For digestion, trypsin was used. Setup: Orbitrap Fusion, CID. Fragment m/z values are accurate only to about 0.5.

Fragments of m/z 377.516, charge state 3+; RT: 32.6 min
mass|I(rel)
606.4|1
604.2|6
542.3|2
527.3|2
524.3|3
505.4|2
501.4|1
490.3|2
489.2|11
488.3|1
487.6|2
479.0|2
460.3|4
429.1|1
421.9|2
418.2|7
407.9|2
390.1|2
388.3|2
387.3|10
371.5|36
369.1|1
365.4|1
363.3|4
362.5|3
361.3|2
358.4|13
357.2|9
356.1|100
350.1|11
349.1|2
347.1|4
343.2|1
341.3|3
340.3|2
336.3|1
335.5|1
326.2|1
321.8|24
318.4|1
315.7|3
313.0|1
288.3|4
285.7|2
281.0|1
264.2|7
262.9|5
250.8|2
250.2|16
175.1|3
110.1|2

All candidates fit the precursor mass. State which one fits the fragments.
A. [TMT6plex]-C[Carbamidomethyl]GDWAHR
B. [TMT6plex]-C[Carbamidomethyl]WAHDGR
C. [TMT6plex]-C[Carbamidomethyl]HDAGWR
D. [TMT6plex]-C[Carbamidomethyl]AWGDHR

C, peptide [TMT6plex]-C[Carbamidomethyl]HDAGWR. Per candidate, the matched b and y ions number 4 for A, 5 for B, 12 for C and 5 for D.

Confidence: very high, 99%
Fragment annotation: [(175.1, "y1"), (321.8, "b3^2"), (361.3, "y2"), (390.1, "b1"), (418.2, "y3"), (489.2, "y4"), (490.3, "y4 M+1"), (527.3, "b2"), (604.2, "y5")]